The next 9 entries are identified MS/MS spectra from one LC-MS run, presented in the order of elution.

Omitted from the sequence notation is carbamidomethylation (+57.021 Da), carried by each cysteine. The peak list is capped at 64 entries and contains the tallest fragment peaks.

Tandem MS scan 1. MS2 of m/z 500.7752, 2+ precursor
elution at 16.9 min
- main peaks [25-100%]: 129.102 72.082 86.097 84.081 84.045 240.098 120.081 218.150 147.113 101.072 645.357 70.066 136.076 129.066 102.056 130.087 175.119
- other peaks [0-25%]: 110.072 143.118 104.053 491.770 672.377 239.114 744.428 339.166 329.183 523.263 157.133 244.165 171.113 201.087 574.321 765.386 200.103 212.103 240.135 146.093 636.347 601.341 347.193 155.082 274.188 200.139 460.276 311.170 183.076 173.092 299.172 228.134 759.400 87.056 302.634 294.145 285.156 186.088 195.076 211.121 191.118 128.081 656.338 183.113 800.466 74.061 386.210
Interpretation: QQVANLEAK
Confidence: 99%
Mass error: +0.9 ppm; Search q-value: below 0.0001; Protein match: Myosin heavy chain non muscle (EmuJ_000479300, A0A068Y5H6); Residues: 1091-1099; Taxon: Echinococcus multilocularis; Order taken from the database: none
Fragment assignments:
- 72.082: V immonium
- 84.045: E-H2O immonium
- 84.081: K-NH3 immonium
- 86.097: L/I immonium
- 87.056: N immonium
- 101.072: a1
- 102.056: E immonium
- 129.102: y1-H2O
- 130.087: y1-NH3
- 143.118: internal VA-CO
- 147.113: y1
- 171.113: internal VA
- 173.092: internal EA-CO
- 183.076: internal EA-H2O
- 186.088: internal AN
- 200.139: y2-H2O
- 201.087: internal EA
- 218.150: y2
- 228.134: internal QV
- 239.114: b2-H2O
- 240.098: b2-NH3
- 285.156: internal VAN
- 299.172: internal QVA
- 329.183: y3-H2O
- 339.166: b3-NH3
- 347.193: y3
- 460.276: y4
- 491.770: p-H2O^2+
- 523.263: b5-H2O
- 574.321: y5
- 636.347: b6-H2O
- 645.357: y6
- 744.428: y7
- 765.386: b7-H2O

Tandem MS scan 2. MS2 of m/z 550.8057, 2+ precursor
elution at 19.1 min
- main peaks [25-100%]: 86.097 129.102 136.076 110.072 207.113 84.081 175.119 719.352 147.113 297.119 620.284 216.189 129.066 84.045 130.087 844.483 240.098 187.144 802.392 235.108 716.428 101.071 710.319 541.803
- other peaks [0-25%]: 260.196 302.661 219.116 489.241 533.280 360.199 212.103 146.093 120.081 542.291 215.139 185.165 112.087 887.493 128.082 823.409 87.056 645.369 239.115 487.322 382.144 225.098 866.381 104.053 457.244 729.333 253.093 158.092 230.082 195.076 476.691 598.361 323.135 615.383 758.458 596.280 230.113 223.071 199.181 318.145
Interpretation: QQGATQNLLK
Confidence: 99%
Mass error: -1.6 ppm; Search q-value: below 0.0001; Protein match: orotate phosphoribosyltransferase (EmuJ_000392000, A0A068XWX7); Residues: 165-174; Taxon: Echinococcus multilocularis; Order taken from the database: G3-A4, N7-L8
Fragment assignments:
- 84.045: Q-NH3 immonium
- 84.081: K-NH3 immonium
- 86.097: L/I immonium
- 87.056: N immonium
- 101.071: a1
- 129.102: y1-H2O
- 130.087: y1-NH3
- 147.113: y1
- 212.103: internal GAT-H2O
- 230.113: internal GAT
- 239.115: b2-H2O
- 240.098: b2-NH3
- 260.196: y2
- 297.119: b3-NH3
- 487.322: y4
- 541.803: p-H2O^2+
- 542.291: p-NH3^2+
- 596.280: b6-H2O
- 598.361: y5-NH3
- 615.383: y5
- 710.319: b7-H2O
- 716.428: y6
- 823.409: b8-H2O
- 844.483: y8
Looks chimeric with: AYM[+15.9949]VMENAR/2 at m/z 550.75, with y1 175.119, b2 235.108, y3 360.199, b3 382.144, y4 489.241, y5 620.284, y6 719.352, y7 866.381

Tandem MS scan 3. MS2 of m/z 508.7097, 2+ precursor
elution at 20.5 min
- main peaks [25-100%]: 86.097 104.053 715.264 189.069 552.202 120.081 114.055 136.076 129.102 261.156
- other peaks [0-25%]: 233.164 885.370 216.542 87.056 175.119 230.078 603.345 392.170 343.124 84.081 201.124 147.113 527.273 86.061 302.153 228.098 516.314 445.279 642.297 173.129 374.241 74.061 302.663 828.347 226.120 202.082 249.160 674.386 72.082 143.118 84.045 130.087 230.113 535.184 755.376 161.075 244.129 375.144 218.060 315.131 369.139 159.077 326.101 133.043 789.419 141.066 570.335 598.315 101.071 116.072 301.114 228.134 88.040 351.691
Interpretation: MGLYCGCR
Confidence: 99%
Mass error: +1.1 ppm; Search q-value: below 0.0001; Protein match: ATP-dependent 6-phosphofructokinase (EmuJ_001128600, A0A068YG69); Residues: 78-85; Taxon: Echinococcus multilocularis; Order taken from the database: G6-C7
Fragment assignments:
- 86.097: L/I immonium
- 104.053: M immonium
- 133.043: C(cam) immonium
- 136.076: Y immonium
- 161.075: a2
- 175.119: y1
- 189.069: b2
- 218.060: internal CG
- 302.153: b3
- 375.144: y3-NH3
- 392.170: y3
- 552.202: y4
- 715.264: y5
- 828.347: y6
- 885.370: y7

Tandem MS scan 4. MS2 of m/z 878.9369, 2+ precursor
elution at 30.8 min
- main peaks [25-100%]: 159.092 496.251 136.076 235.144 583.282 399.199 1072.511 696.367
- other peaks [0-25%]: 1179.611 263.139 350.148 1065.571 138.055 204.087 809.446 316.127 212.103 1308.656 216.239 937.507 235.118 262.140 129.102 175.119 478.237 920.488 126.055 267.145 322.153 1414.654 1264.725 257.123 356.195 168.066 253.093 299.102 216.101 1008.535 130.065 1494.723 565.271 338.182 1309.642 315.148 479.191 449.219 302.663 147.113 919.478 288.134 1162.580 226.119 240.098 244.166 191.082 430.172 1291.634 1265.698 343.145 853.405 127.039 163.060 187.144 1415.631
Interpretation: VYWENGAQILSPHDK
Confidence: 99%
Mass error: +0.7 ppm; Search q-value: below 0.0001; Protein match: Phosphoglucomutase 2 (EmuJ_001087500, A0A068YF10); Residues: 161-175; Taxon: Echinococcus multilocularis; Order taken from the database: V1-Y2, G6-A7
Fragment assignments:
- 129.102: y1-H2O
- 136.076: Y immonium
- 147.113: y1
- 159.092: W immonium
- 235.118: internal PH
- 235.144: a2
- 253.093: internal HD
- 257.123: internal GAQ
- 262.140: y2
- 263.139: b2
- 288.134: internal WE-CO
- 316.127: internal WE
- 322.153: internal SPH
- 350.148: internal YW
- 399.199: y3
- 430.172: internal WEN
- 449.219: b3
- 478.237: y4-H2O
- 479.191: internal YWE
- 496.251: y4
- 565.271: y5-H2O
- 583.282: y5
- 696.367: y6
- 809.446: y7
- 920.488: y8-NH3
- 937.507: y8
- 1065.571: y10
- 1162.580: y11-NH3
- 1179.611: y11
- 1291.634: y12-NH3
- 1308.656: y12
- 1494.723: y13

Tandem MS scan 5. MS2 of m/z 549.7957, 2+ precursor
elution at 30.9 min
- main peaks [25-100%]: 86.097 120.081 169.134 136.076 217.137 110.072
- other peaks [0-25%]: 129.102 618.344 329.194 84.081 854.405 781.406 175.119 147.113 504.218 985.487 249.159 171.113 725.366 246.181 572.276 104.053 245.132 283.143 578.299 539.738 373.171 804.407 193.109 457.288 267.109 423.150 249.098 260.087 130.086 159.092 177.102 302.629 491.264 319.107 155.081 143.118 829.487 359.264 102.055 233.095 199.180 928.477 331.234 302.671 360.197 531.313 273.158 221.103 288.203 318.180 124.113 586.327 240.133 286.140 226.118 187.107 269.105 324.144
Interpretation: IGFYSGDIVK
Confidence: 99%
Mass error: +1.0 ppm; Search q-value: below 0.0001; Protein match: long-chain-fatty-acid--CoA ligase (EmuJ_000708900, A0A068Y8I0); Residues: 361-370; Taxon: Echinococcus multilocularis; Order taken from the database: G6-D7
Fragment assignments:
- 84.081: K-NH3 immonium
- 86.097: L/I immonium
- 120.081: F immonium
- 129.102: y1-H2O
- 130.086: y1-NH3
- 136.076: Y immonium
- 143.118: a2
- 147.113: y1
- 171.113: b2
- 246.181: y2
- 260.087: internal SGD
- 286.140: internal GDI
- 318.180: b3
- 359.264: y3
- 373.171: internal SGDI
- 423.150: internal YSGD
- 531.313: y5
- 618.344: y6
- 781.406: y7
- 928.477: y8
- 985.487: y9
Looks chimeric with: LMEFSCALK/2 at m/z 549.77, with b2 245.132, y3 331.234, y4 491.264, y5 578.299, y6 725.366, y7 854.405

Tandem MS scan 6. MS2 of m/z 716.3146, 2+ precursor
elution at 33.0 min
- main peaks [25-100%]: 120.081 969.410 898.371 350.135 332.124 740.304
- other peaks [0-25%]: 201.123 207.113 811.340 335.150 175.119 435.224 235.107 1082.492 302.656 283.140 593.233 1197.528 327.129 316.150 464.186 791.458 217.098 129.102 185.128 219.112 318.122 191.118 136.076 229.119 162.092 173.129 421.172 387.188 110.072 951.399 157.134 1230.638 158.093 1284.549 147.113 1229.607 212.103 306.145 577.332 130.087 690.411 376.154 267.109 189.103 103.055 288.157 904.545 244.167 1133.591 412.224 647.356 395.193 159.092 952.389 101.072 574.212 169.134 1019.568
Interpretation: FSDIASAFEECR
Confidence: 99%
Mass error: +0.7 ppm; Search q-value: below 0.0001; Protein match: Dipeptidyl peptidase 3 (EmuJ_001028100, A0A068YK72); Residues: 487-498; Taxon: Echinococcus multilocularis; Order taken from the database: none
Fragment assignments:
- 120.081: F immonium
- 157.134: internal IA-CO
- 158.093: y1-NH3
- 175.119: y1
- 185.128: internal IA
- 191.118: internal AF-CO
- 201.123: internal DI-CO
- 207.113: a2
- 217.098: b2-H2O
- 219.112: internal AF
- 229.119: internal DI
- 235.107: b2
- 306.145: internal SAF
- 316.150: internal SDI
- 318.122: y2-NH3
- 332.124: b3-H2O
- 335.150: y2
- 350.135: b3
- 387.188: internal SDIA
- 593.233: y4
- 740.304: y5
- 811.340: y6
- 898.371: y7
- 951.399: y8-H2O
- 952.389: y8-NH3
- 969.410: y8
- 1082.492: y9
- 1197.528: y10
- 1284.549: y11

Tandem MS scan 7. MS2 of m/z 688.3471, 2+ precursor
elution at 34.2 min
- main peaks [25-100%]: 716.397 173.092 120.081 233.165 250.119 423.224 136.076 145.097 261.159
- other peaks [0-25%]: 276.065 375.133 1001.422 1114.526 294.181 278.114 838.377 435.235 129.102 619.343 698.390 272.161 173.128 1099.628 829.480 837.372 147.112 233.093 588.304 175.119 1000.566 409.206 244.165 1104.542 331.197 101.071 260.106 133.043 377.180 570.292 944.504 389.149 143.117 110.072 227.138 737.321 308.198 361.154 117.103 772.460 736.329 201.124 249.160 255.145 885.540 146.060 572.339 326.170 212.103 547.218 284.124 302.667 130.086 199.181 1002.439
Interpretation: TAVCDIPPIDFK
Confidence: 99%
Mass error: -4.1 ppm; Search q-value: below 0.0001; Protein match: Tubulin beta-3 chain (TUB-3, Q9NFZ5); Residues: 351-362; Taxon: Echinococcus multilocularis; Order taken from the database: T1-A2, P8-I9
Fragment assignments:
- 120.081: F immonium
- 129.102: y1-H2O
- 130.086: y1-NH3
- 133.043: C(cam) immonium
- 145.097: a2
- 147.112: y1
- 173.092: b2
- 244.165: a3
- 272.161: b3
- 294.181: y2
- 308.198: internal IPP
- 326.170: internal DIP
- 375.133: internal VCD
- 389.149: internal CDI
- 409.206: y3
- 423.224: internal DIPP
- 547.218: b5
- 570.292: internal PPIDF
- 619.343: y5
- 698.390: y6-H2O
- 716.397: y6
- 829.480: y7
- 944.504: y8
- 1104.542: y9

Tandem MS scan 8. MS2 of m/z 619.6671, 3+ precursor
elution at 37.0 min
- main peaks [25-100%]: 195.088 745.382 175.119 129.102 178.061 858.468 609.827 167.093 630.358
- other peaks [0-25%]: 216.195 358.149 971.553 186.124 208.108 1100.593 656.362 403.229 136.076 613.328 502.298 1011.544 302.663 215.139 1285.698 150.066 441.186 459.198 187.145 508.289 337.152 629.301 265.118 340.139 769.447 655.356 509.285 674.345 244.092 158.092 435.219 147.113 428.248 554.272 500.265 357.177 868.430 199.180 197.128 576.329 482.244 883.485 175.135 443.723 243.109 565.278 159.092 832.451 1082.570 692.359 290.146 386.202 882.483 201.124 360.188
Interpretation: GHYTIGKELIDQVLDR
Confidence: 99%
Mass error: +0.1 ppm; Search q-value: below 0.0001; Protein match: Tubulin alpha chain (EmuJ_000413200, A0A068Y1I2); Residues: 107-122; Taxon: Echinococcus multilocularis; Order taken from the database: G1-H2
Fragment assignments:
- 136.076: Y immonium
- 158.092: y1-NH3
- 167.093: a2
- 175.119: y1
- 186.124: internal GK
- 187.145: internal TI-CO
- 195.088: b2
- 197.128: internal TI-H2O
- 215.139: internal TI
- 244.092: internal DQ
- 265.118: internal YT
- 290.146: y2
- 340.139: b3-H2O
- 357.177: internal IDQ
- 358.149: b3
- 386.202: y3-NH3
- 403.229: y3
- 428.248: internal IGKE
- 435.219: internal YTIG
- 441.186: b4-H2O
- 443.723: b8^2+
- 459.198: b4
- 500.265: b9^2+
- 502.298: y4
- 554.272: b5-H2O
- 613.328: y5-NH3
- 629.301: b6
- 630.358: y5
- 745.382: y6
- 858.468: y7
- 868.430: b8-H2O
- 971.553: y8
- 1082.570: y9-H2O
- 1100.593: y9
- 1285.698: y11

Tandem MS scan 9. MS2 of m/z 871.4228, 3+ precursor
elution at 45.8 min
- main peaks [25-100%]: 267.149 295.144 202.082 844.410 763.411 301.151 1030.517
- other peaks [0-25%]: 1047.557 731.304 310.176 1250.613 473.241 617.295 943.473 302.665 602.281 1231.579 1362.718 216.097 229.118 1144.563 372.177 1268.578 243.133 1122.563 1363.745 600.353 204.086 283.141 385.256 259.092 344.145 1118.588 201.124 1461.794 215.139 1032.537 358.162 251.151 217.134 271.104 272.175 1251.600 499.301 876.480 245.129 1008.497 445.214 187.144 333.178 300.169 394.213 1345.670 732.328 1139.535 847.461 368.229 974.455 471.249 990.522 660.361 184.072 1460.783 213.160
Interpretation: FFVEELKDMELSNSVLEEYYK
Confidence: 99%
Mass error: +2.4 ppm; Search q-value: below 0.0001; Protein match: tRNA (cytosine(34)-C(5))-methyltransferase (EmuJ_000210000, A0A087W1D2); Residues: 9-29; Taxon: Echinococcus multilocularis; Order taken from the database: E4-D8, L16-E17, Y20-K21
Fragment assignments:
- 267.149: a2
- 283.141: internal NSV-H2O
- 295.144: b2
- 301.151: internal NSV
- 310.176: y2
- 358.162: internal VEE
- 372.177: internal EEL
- 394.213: b3
- 473.241: y3
- 602.281: y4
- 844.410: y6
- 943.473: y7
- 1008.497: b8
- 1030.517: y8
- 1139.535: b9
- 1144.563: y9
- 1231.579: y10
- 1268.578: b10

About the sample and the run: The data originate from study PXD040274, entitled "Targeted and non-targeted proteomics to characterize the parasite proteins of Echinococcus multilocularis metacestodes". Sampled organism(s): Echinococcus multilocularis. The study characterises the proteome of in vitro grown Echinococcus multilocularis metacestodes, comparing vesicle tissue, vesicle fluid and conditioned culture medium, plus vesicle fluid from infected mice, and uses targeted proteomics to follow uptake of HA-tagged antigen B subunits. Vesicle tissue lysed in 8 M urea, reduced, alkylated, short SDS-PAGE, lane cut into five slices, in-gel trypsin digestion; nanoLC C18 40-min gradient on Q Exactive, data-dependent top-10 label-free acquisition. The sample: material: metacestode vesicle tissue; method: nanoLC C18, Q Exactive, data-dependent label-free. The peptides come from proteins digested with trypsin. Fragment ions were generated by HCD.